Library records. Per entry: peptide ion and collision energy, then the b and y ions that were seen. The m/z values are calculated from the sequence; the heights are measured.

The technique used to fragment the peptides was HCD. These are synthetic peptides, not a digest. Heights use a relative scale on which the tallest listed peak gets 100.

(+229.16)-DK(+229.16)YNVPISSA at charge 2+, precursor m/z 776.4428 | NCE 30
177.087 / 3 <y2>, 264.119 / 5 <y3>, 345.197 / 8 <b1>, 474.256 / 26 <y5>, 539.818 / 100 <b5^2+>,
573.324 / 2 <y6>, 588.345 / 32 <b6^2+>, 644.887 / 58 <b7^2+>, 688.403 / 28 <b8^2+>, 702.455 / 2 <b2>,
731.919 / 9 <b9^2+>, 865.518 / 2 <b3>, 979.561 / 17 <b4>, 1078.630 / 24 <b5>, 1207.688 / 2 <y9>,
1288.767 / 1 <b7>

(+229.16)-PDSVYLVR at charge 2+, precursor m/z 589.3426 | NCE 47
175.119 / 100 <y1>, 274.187 / 13 <y2>, 387.271 / 7 <y3>, 442.250 / 49 <b2>, 529.282 / 64 <b3>,
550.335 / 8 <y4>, 628.350 / 63 <b4>, 649.403 / 4 <y5>, 736.435 / 31 <y6>, 791.414 / 31 <b5>,
851.462 / 3 <y7>, 904.498 / 3 <b6>

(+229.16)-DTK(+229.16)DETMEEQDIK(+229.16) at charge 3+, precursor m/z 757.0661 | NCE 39
345.197 / 33 <b1>, 376.276 / 79 <y1>, 402.255 / 4 <b3^2+>, 446.245 / 8 <b2>, 459.768 / 87 <b4^2+>,
489.360 / 100 <y2>, 524.290 / 37 <b5^2+>, 574.814 / 37 <b6^2+>, 604.387 / 27 <y3>, 640.334 / 20 <b7^2+>,
704.855 / 33 <b8^2+>, 732.445 / 18 <y4>, 769.376 / 20 <b9^2+>, 833.406 / 8 <b10^2+>, 861.488 / 15 <y5>,
890.919 / 34 <b11^2+>, 918.530 / 7 <b4>, 947.461 / 3 <b12^2+>, 963.001 / 5 <y12^2+>, 990.531 / 9 <y6>,
1121.571 / 5 <y7>, 1148.620 / 3 <b6>, 1222.619 / 4 <y8>, 1351.661 / 4 <y9>, 1408.703 / 2 <b8>,
1466.688 / 2 <y10>

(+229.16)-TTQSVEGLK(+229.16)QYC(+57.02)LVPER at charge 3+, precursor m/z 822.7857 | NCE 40
175.119 / 100 <y1>, 304.162 / 29 <y2>, 331.218 / 24 <b1>, 401.214 / 55 <y3>, 432.266 / 15 <b2>,
500.283 / 13 <y4>, 560.324 / 22 <b3>, 613.367 / 7 <y5>, 647.356 / 30 <b4>, 701.919 / 16 <b9^2+>,
711.392 / 6 <y9^2+>, 746.425 / 18 <b5>, 765.948 / 15 <b10^2+>, 773.397 / 14 <y6>, 796.445 / 16 <y11^2+>,
847.480 / 17 <b11^2+>, 860.966 / 6 <y12^2+>, 875.467 / 25 <b6>, 927.495 / 22 <b12^2+>, 932.489 / 23 <b7>,
936.461 / 15 <y7>, 954.017 / 5 <y14^2+>, 984.037 / 10 <b13^2+>, 1033.571 / 7 <b14^2+>, 1045.573 / 14 <b8>,
1064.519 / 13 <y8>, 1068.570 / 6 <y16^2+>, 1146.619 / 8 <b16^2+>, 1421.777 / 7 <y9>

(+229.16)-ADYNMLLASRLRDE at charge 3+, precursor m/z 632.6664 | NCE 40
263.087 / 2 <y2>, 301.207 / 11 <b1>, 344.690 / 2 <y5^2+>, 388.206 / 2 <y6^2+>, 416.234 / 41 <b2>,
419.188 / 4 <y3>, 423.725 / 2 <y7^2+>, 480.267 / 3 <y8^2+>, 532.273 / 7 <y4>, 536.809 / 2 <y9^2+>,
579.298 / 31 <b3>, 659.351 / 2 <y11^2+>, 682.863 / 2 <b10^2+>, 693.341 / 100 <b4>, 739.405 / 2 <b11^2+>,
740.882 / 19 <y12^2+>, 775.406 / 1 <y6>, 798.396 / 8 <y13^2+>, 824.381 / 51 <b5>, 846.443 / 3 <y7>,
937.465 / 11 <b6>, 959.527 / 3 <y8>, 1050.549 / 1 <b7>

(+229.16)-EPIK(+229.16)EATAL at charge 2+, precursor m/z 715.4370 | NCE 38
132.102 / 2 <y1>, 203.139 / 3 <y2>, 304.187 / 1 <y3>, 359.213 / 100 <b1>, 456.266 / 5 <b2>,
463.807 / 12 <b4^2+>, 528.329 / 33 <b5^2+>, 536.334 / 3 <y8^2+>, 563.847 / 29 <b6^2+>, 569.350 / 7 <b3>,
614.371 / 32 <b7^2+>, 649.890 / 16 <b8^2+>, 861.524 / 6 <y6>, 974.608 / 1 <y7>, 1055.650 / 1 <b5>,
1071.661 / 27 <y8>

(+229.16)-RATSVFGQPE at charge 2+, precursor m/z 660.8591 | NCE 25
148.060 / 1 <y1>, 245.113 / 100 <y2>, 373.172 / 1 <y3>, 386.271 / 1 <b1>, 446.266 / 2 <b6^2+>,
474.777 / 2 <b7^2+>, 538.806 / 80 <b8^2+>, 558.356 / 1 <b3>, 577.262 / 2 <y5>, 587.333 / 8 <b9^2+>,
744.457 / 4 <b5>, 891.525 / 4 <b6>, 948.546 / 3 <b7>, 1076.605 / 39 <b8>

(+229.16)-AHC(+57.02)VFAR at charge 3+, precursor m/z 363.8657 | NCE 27
175.119 / 84 <y1>, 219.637 / 31 <b2^2+>, 246.156 / 13 <y2>, 299.652 / 44 <b3^2+>, 301.207 / 31 <b1>,
326.665 / 9 <y5^2+>, 349.186 / 8 <b4^2+>, 393.224 / 100 <y3>, 395.195 / 5 <y6^2+>, 438.266 / 69 <b2>,
458.239 / 4 <b6^2+>, 492.293 / 46 <y4>, 598.297 / 11 <b3>, 652.324 / 35 <y5>

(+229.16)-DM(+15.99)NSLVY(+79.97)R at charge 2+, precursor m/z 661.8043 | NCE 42
175.119 / 57 <y1>, 345.197 / 38 <b1>, 418.149 / 11 <y2>, 492.233 / 2 <b2>, 517.217 / 8 <y3>,
606.275 / 4 <b3>, 630.301 / 100 <y4>, 693.307 / 7 <b4>, 717.333 / 11 <y5>, 806.392 / 8 <b5>,
831.376 / 13 <y6>, 905.460 / 2 <b6>

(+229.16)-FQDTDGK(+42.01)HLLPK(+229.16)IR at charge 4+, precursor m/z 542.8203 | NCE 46
175.119 / 78 <y1>, 248.176 / 6 <y4^3+>, 288.203 / 10 <y2>, 323.234 / 3 <y3^2+>, 369.252 / 27 <y7^3+>,
371.760 / 82 <y4^2+>, 377.239 / 99 <b1>, 428.303 / 76 <y5^2+>, 484.845 / 100 <y6^2+>, 505.297 / 66 <b2>,
553.374 / 54 <y7^2+>, 600.796 / 6 <b8^2+>, 620.324 / 99 <b3>, 638.427 / 3 <y8^2+>, 645.461 / 4 <y3>,
666.938 / 9 <y9^2+>, 721.372 / 12 <b4>, 742.514 / 72 <y4>, 836.399 / 41 <b5>, 855.598 / 35 <y5>,
893.420 / 27 <b6>, 968.682 / 19 <y6>, 1063.526 / 12 <b7>, 1105.741 / 6 <y7>

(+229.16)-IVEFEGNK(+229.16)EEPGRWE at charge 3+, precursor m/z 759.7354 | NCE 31
148.060 / 6 <y1>, 334.140 / 7 <y2>, 343.254 / 34 <b1>, 442.323 / 13 <b2>, 571.365 / 19 <b3>,
644.315 / 75 <y5>, 687.354 / 5 <y9^2+>, 688.403 / 13 <b8^2+>, 715.865 / 49 <y10^2+>, 718.434 / 7 <b4>,
752.924 / 39 <b9^2+>, 773.358 / 14 <y6>, 780.386 / 6 <y11^2+>, 817.445 / 100 <b10^2+>, 847.476 / 13 <b5>,
853.920 / 21 <y12^2+>, 894.483 / 6 <b12^2+>, 902.400 / 4 <y7>, 918.442 / 12 <y13^2+>, 967.976 / 27 <y14^2+>,
1018.541 / 2 <b7>

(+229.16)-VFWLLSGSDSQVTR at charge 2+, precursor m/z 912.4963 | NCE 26
175.119 / 17 <y1>, 276.167 / 6 <y2>, 329.239 / 87 <b1>, 375.235 / 4 <y3>, 476.307 / 52 <b2>,
503.294 / 3 <y4>, 590.326 / 100 <y5>, 662.386 / 41 <b3>, 705.353 / 4 <y6>, 775.470 / 53 <b4>,
792.385 / 6 <y7>, 849.406 / 29 <y8>, 888.555 / 47 <b5>, 936.438 / 48 <y9>, 975.586 / 22 <b6>,
1032.608 / 4 <b7>, 1049.522 / 43 <y10>, 1119.640 / 3 <b8>, 1162.606 / 27 <y11>, 1234.667 / 40 <b9>,
1321.699 / 3 <b10>, 1348.686 / 22 <y12>, 1495.754 / 38 <y13>

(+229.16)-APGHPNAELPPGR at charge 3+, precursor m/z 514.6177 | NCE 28
175.119 / 3 <y1>, 213.627 / 2 <y4^2+>, 296.674 / 16 <b4^2+>, 301.207 / 8 <b1>, 329.193 / 3 <y3>,
345.200 / 2 <b5^2+>, 402.222 / 24 <b6^2+>, 426.246 / 54 <y4>, 437.740 / 15 <b7^2+>, 455.282 / 11 <b3>,
475.756 / 100 <y9^2+>, 502.262 / 32 <b8^2+>, 539.330 / 21 <y5>, 544.286 / 1 <y10^2+>, 558.804 / 20 <b9^2+>,
592.340 / 84 <b4>, 607.330 / 2 <b10^2+>, 621.323 / 3 <y12^2+>, 668.373 / 12 <y6>, 739.410 / 18 <y7>,
853.453 / 9 <y8>, 950.505 / 7 <y9>

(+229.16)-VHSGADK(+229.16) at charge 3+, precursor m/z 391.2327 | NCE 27
233.652 / 95 <b2^2+>, 246.155 / 6 <y2^2+>, 277.168 / 38 <b3^2+>, 305.679 / 58 <b4^2+>, 329.239 / 75 <b1>,
341.198 / 21 <b5^2+>, 376.276 / 93 <y1>, 398.711 / 14 <b6^2+>, 422.230 / 4 <y6^2+>, 466.298 / 64 <b2>,
491.303 / 100 <y2>, 562.340 / 44 <y3>, 610.351 / 7 <b4>, 619.361 / 53 <y4>, 706.393 / 26 <y5>